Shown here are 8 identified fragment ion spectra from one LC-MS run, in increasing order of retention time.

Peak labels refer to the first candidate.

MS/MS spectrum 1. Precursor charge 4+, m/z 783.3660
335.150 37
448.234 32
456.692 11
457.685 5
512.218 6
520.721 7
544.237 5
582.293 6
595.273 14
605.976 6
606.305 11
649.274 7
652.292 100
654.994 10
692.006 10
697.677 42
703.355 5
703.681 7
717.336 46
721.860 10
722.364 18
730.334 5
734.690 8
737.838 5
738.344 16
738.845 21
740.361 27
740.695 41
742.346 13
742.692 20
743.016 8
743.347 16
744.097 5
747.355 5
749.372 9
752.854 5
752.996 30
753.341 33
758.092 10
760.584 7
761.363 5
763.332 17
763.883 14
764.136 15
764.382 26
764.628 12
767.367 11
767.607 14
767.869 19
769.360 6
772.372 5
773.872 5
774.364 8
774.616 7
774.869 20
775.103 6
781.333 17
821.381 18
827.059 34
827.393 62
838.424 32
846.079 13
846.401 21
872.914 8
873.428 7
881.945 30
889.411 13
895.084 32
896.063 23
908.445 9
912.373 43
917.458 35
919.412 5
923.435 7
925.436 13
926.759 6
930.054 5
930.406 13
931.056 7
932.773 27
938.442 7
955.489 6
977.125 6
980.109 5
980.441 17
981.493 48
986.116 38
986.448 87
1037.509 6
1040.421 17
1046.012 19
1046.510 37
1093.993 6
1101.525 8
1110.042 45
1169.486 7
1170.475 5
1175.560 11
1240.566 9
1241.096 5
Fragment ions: 335.150: y2 +C(cam)R; 448.234: y3 +L; 595.273: y4 +M(ox); 652.292: y5 +G; 781.333: y6 +E; 912.373: y7 +M; 456.692: y7++; 1040.421: y8 +Q; 520.721: y8++; 1169.486: y9 +E; 649.274: y10++ +Q; 925.436: b10; 838.424: b17++; 881.945: b18++ +S; 917.458: b19++ +A; 981.493: b20++ +Q; 1046.012: b21++ +E; 697.677: b21+++; 1110.042: b22++ +Q; 740.361: b22+++; 1175.560: b23++ +M; 827.059: b24+++ +E; 895.084: b26+++ +GM(ox); 932.773: b27+++ +L; 986.116: b28+++ +C(cam); 717.336: y6-CH4SO; 763.332: y6-H2O; 873.428: b18-NH3++; 908.445: b19-H2O++; 1037.509: b21-NH3++; 1101.525: b22-NH3++; 767.367: p-CH4SO++++; 740.695: b22+++ iso1; 827.393: b24+++ iso1; 986.448: b28+++ iso1; 1046.510: b21++ iso1
Hits:
* SSEAAHGATLPTRGPELSAQEQMEGM(ox)LC(cam)R: good, 90%
Mods: oxidation on M26 and carbamidomethylation on C28
Molecular formula: C126H208N40O47S3
Matched intensity: 61%
Organism: Mus musculus
Order not fixed by the main ion series: S1-L10, P11-L17

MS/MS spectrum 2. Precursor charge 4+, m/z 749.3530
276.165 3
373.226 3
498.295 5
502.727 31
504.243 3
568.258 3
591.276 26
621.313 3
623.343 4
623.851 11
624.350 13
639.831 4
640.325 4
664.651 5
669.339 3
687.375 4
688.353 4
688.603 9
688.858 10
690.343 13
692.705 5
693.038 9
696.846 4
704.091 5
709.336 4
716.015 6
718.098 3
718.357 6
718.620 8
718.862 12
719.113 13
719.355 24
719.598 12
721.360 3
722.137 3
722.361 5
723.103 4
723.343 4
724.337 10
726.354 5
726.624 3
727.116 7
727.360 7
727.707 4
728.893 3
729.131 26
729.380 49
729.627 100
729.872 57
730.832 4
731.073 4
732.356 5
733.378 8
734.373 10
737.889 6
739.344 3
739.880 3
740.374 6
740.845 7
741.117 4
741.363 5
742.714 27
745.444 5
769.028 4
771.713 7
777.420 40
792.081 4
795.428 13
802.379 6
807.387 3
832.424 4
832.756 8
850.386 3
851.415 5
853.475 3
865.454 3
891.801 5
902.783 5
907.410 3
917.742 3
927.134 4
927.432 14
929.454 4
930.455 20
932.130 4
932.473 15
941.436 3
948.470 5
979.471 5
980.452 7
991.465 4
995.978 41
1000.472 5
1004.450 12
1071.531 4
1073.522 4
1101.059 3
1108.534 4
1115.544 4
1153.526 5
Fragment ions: 504.243: y4; 591.276: y5 +S; 690.343: y6 +V; 850.386: y7 +C(cam); 907.410: y8 +G; 1004.450: y9 +P; 502.727: y9++; 568.258: y10++ +M; 927.432: y25+++; 930.455: b17++; 995.978: b18++ +M; 769.028: b21+++ +PGC(cam); 723.343: y13-H2O++
Hits:
* TLVEC(cam)HPAGINTHTTLNMPGC(cam)VSEEAR: good, 90%
Mods: carbamidomethylation on C5 and carbamidomethylation on C21
Molecular formula: C123H200N38O43S3
Matched intensity: 19%
Organism: Mus musculus
Order not fixed by the main ion series: T1-L2, V3-N17, E24-R27

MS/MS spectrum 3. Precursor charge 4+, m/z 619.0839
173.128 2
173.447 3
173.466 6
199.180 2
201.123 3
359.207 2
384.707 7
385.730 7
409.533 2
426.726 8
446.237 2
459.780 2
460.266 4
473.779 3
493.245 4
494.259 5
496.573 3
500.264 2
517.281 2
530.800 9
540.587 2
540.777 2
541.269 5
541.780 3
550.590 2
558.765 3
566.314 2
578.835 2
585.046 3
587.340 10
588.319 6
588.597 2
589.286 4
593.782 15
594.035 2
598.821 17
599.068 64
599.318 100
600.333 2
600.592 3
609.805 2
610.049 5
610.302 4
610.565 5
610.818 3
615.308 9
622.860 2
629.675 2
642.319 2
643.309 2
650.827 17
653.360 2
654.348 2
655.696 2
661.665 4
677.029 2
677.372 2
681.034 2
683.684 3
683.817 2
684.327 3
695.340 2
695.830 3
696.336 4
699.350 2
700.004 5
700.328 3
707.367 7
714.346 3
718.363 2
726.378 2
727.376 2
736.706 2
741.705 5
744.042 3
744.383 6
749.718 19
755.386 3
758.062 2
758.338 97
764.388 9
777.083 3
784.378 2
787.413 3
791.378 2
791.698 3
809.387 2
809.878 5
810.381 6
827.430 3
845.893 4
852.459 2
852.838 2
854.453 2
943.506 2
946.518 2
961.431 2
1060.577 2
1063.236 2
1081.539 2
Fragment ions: 359.207: y3 +PSR; 446.237: y4 +S; 558.765: y10++; 615.308: y11++ +L; 650.827: y12++ +A; 707.367: y13++ +L; 764.388: y14++ +N; 749.718: y21+++; 787.413: y22+++ +L; 473.779: b9++; 530.800: b10++ +N; 587.340: b11++ +L; 622.860: b12++ +A; 943.506: b17++; 642.319: y12-NH3++; 755.386: y14-H2O++; 578.835: b11-NH3++; 199.180: a2
Hits:
* LLAQAVHNVNLALRPC(cam)DAASPSR: firm, 99%
Mods: carbamidomethylation on C16
Molecular formula: C105H177N35O32S
Matched intensity: 17%
Organism: Mus musculus
Order not fixed by the main ion series: A3-V9, R14-D17, P21-R23

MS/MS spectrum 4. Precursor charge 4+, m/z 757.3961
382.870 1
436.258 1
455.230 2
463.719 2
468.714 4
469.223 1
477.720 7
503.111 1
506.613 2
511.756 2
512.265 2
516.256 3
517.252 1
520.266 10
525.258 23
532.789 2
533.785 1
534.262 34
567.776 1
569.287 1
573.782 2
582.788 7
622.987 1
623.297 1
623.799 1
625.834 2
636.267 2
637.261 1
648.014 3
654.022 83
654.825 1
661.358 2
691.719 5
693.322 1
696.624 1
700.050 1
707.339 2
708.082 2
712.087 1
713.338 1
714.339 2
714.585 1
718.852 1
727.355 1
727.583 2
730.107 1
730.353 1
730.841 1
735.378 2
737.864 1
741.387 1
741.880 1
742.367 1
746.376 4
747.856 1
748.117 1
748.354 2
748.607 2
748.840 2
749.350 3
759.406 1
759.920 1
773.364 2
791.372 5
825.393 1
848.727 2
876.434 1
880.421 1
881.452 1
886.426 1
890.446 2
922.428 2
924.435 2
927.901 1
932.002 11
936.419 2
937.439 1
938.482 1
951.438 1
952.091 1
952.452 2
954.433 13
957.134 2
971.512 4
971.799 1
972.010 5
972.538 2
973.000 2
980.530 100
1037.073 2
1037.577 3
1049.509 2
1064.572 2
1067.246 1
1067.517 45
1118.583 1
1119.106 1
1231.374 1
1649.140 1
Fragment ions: 1064.572: y10; 532.789: y10++; 625.834: y12++ +SV; 661.358: y13++ +A; 506.613: y15+++ +PV; 932.002: y18++ +PTF; 980.530: y19++ +P; 654.022: y19+++; 1037.073: y20++ +L; 691.719: y20+++; 791.372: b7; 954.433: b8 +Y; 477.720: b8++; 1067.517: b9 +L; 534.262: b9++; 582.788: b10++ +P; 971.512: y19-H2O++; 972.010: y19-NH3++; 773.364: b7-H2O; 936.419: b8-H2O; 468.714: b8-H2O++; 1049.509: b9-H2O; 525.258: b9-H2O++; 573.782: b10-H2O++; 746.376: b13-H2O++; 973.000: b18-H2O++; 1037.577: y20++ iso1
Hits:
* ERTGPSYYLPPTFPVASVPC(cam)KPGGPVPR: good, 90%
Mods: carbamidomethylation on C20
Molecular formula: C139H212N36O38S
Matched intensity: 77%
Organism: Mus musculus
Order not fixed by the main ion series: E1-Y7, P11-F13, P14-V15, S17-V18, P19-R28

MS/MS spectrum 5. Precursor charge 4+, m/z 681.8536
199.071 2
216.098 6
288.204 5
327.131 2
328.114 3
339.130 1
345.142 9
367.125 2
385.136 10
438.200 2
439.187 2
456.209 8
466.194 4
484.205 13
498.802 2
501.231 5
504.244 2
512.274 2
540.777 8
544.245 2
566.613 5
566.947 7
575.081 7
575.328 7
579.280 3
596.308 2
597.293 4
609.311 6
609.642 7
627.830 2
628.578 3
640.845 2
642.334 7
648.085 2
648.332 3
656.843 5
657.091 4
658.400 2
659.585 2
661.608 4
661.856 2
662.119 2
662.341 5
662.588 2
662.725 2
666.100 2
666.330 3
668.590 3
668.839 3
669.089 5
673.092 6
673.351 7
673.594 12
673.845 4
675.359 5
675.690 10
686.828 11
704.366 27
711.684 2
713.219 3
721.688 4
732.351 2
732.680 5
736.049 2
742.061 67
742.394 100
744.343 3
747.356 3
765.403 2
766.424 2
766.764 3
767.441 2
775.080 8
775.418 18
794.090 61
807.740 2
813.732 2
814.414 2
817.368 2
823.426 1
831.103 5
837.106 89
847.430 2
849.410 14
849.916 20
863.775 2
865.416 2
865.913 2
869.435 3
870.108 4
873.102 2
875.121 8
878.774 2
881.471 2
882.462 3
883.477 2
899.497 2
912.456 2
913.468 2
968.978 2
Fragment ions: 288.204: y2 +LR; 540.777: y8++; 686.828: y10++ +YE; 744.343: y11++ +D; 849.410: y13++ +PL; 566.613: y13+++; 913.468: y14++ +K; 609.311: y14+++; 642.334: y15+++ +V; 675.359: y16+++ +V; 704.366: y17+++ +S; 742.061: y18+++ +L; 775.080: y19+++ +V; 794.090: y20+++ +G; 837.106: y21+++ +E; 875.121: y22+++ +N; 216.098: b2 +TN; 345.142: b3 +E; 501.231: b5 +GV; 899.497: b9; 199.071: b2-NH3; 327.131: b3-H2O; 328.114: b3-NH3; 385.136: b4-NH3; 484.205: b5-NH3; 596.308: b6-H2O; 597.293: b6-NH3; 881.471: b9-H2O; 882.462: b9-NH3; 814.414: b15-NH3++; 566.947: y13+++ iso1; 609.642: y14+++ iso1; 675.690: y16+++ iso1; 742.394: y18+++ iso1; 775.418: y19+++ iso1; 849.916: y13++ iso1
Hits:
* TNEGVLSVVKPLDYESREQYELR: firm, 99%
Mods: none
Molecular formula: C119H190N32O41
Matched intensity: 74%
Organism: Mus musculus
Order not fixed by the main ion series: P11-L12, Y14-E15, S16-E21, L22-R23

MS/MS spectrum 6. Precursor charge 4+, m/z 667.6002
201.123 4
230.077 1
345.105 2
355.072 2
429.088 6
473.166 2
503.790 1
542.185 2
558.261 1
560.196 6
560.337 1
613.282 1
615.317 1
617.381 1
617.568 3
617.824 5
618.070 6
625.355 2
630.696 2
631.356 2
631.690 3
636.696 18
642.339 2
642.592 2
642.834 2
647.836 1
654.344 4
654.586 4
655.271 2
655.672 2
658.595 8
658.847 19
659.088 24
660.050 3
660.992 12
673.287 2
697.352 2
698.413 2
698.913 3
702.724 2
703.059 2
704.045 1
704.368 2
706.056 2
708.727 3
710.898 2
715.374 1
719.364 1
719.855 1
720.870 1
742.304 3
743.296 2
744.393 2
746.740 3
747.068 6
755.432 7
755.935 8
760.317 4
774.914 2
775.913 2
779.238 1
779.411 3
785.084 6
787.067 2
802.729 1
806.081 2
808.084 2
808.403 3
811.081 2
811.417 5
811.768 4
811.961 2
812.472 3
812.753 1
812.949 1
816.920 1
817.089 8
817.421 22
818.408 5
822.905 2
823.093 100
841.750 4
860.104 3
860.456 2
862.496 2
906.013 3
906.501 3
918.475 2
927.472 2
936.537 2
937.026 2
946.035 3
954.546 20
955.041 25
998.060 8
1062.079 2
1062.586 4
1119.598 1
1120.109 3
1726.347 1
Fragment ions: 503.790: y8++; 560.337: y9++ +I; 698.413: y11++ +YL; 755.432: y12++ +N; 811.961: y13++ +L; 862.496: y14++ +T; 906.013: y15++ +S; 954.546: y16++ +P; 636.696: y16+++; 998.060: y17++ +S; 1062.079: y18++ +Q; 1119.598: y19++ +D; 746.740: y19+++; 785.084: y20+++ +D; 823.093: y21+++ +N; 617.568: y21++++; 642.339: y22++++ +V; 201.123: b2 +TV; 673.287: b6; 760.317: b7 +S; 808.084: b21+++; 946.035: y16-NH3++; 655.271: b6-H2O; 742.304: b7-H2O; 743.296: b7-NH3; 230.077: internal ND; 345.105: internal NDD; 473.166: internal NDDQ; 617.824: y21++++ iso1; 618.070: y21++++ iso2; 642.592: y22++++ iso1; 698.913: y11++ iso1; 747.068: y19+++ iso1; 755.935: y12++ iso1; 955.041: y16++ iso1; 1062.586: y18++ iso1; 1120.109: y19++ iso1
Hits:
* TVNDDQSPSTLNYLIHLQERPVK: firm, 99%
Mods: none
Molecular formula: C116H187N33O39
Matched intensity: 55%
Organism: Mus musculus
Order not fixed by the main ion series: Y13-L14, H16-P21, V22-K23

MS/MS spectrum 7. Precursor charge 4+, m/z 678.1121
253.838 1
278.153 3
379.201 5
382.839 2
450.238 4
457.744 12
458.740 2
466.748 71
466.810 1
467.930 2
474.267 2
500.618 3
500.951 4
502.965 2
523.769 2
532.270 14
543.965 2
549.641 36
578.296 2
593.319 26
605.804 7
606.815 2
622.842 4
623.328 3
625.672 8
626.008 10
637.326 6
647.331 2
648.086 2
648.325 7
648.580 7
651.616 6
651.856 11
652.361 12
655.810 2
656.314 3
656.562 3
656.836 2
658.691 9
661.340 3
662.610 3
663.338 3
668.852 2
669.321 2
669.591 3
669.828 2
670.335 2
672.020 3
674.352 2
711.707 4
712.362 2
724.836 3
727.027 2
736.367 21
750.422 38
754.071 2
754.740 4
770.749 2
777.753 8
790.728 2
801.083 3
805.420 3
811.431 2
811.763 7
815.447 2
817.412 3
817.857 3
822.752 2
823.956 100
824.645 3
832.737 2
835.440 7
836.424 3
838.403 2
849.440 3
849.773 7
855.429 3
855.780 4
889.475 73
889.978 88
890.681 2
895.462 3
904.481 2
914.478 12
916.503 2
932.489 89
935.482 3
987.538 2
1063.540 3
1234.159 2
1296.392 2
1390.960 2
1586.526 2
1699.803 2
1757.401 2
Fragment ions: 278.153: y2 +MK; 379.201: y3 +T; 450.238: y4 +A; 578.296: y5 +Q; 736.367: y7 +GT; 835.440: y8 +V; 932.489: y9 +P; 466.748: y9++; 1063.540: y10 +M; 532.270: y10++; 605.804: y11++ +F; 652.361: b13++; 750.422: b15++ +PV; 500.618: b15+++; 823.956: b16++ +F; 549.641: b16+++; 889.475: b17++ +M; 593.319: b17+++; 625.672: b18+++ +P; 987.538: b19++ +V; 658.691: b19+++; 754.071: b22+++ +GTQ; 777.753: b23+++ +A; 811.431: b24+++ +T; 661.340: y6-H2O; 914.478: b9-NH3; 457.744: b9-NH3++; 815.447: b16-NH3++; 500.951: b15+++ iso1; 626.008: b18+++ iso1; 889.978: b17++ iso1
Hits:
* AGELRLPHGTVATPVFMPVGTQATMK: good, 90%
Mods: none
Molecular formula: C120H197N33O34S2
Matched intensity: 78%
Organism: Mus musculus
Order not fixed by the main ion series: A1-T13, P14-V15, G20-T21, M25-K26

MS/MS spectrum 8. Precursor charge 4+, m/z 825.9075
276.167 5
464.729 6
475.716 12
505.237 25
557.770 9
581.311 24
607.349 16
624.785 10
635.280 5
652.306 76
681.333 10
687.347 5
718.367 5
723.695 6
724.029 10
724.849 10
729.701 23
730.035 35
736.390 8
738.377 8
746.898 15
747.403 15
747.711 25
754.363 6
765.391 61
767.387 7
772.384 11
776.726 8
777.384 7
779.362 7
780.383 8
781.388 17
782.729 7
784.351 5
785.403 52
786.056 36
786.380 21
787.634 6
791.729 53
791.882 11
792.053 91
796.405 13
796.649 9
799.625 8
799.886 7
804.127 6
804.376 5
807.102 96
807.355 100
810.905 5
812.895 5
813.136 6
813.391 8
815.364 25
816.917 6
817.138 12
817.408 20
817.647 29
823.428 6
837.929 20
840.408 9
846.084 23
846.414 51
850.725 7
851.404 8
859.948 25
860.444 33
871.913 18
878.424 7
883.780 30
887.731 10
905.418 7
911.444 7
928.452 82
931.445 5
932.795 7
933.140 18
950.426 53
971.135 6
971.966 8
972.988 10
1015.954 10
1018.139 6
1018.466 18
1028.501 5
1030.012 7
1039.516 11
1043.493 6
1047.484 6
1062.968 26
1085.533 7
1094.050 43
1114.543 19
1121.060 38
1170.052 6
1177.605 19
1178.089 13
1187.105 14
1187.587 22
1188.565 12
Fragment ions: 276.167: y2 +TR; 505.237: y4 +ND; 652.306: y5 +F; 765.391: y6 +L; 928.452: y7 +Y; 464.729: y7++; 1114.543: y8 +W; 557.770: y8++; 791.882: y12++; 1047.484: y16++; 1170.052: y19++ +GST; 746.898: b15++; 859.948: b17++ +PE; 972.988: b19++ +PE; 1030.012: b20++ +N; 1094.050: b21++ +Q; 729.701: b21+++; 1187.105: b22++ +W; 791.729: b22+++; 846.084: b23+++ +Y; 883.780: b24+++ +L; 932.795: b25+++ +F; 635.280: y5-NH3; 738.377: b15-NH3++; 1085.533: b21-NH3++; 1178.089: b22-H2O++; 730.035: b21+++ iso1; 747.403: b15++ iso1; 846.414: b23+++ iso1; 860.444: b17++ iso1
Hits:
* EGAARPAPVLGSTERPEPENQWYLFNDTR: good, 90%
Mods: none
Molecular formula: C145H218N42O47
Matched intensity: 39%
Organism: Mus musculus
Order not fixed by the main ion series: E1-L10, G11-T13, E14-R15, P16-E17, P18-E19, N26-D27, T28-R29

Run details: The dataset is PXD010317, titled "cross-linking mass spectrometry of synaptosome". Source organism: Mus musculus. Synaptosomes/microsomes isolated by sucrose-gradient centrifugation, cross-linked with 1 mM DSSO, reduced, alkylated, Lys-C/trypsin digested, SCX fractionated; C18 reversed-phase LC on Orbitrap with CID-MS2-MS3-ETD-MS2 acquisition. Recorded for this sample: run type: fraction series; strain: C57BL/6; material: cerebellum; extract: synaptosome fraction; treatment: DSSO cross-linking; fraction: SCX fraction 17. For digestion, trypsin was used. Instrument and fragmentation method: LTQ Orbitrap Elite, CID.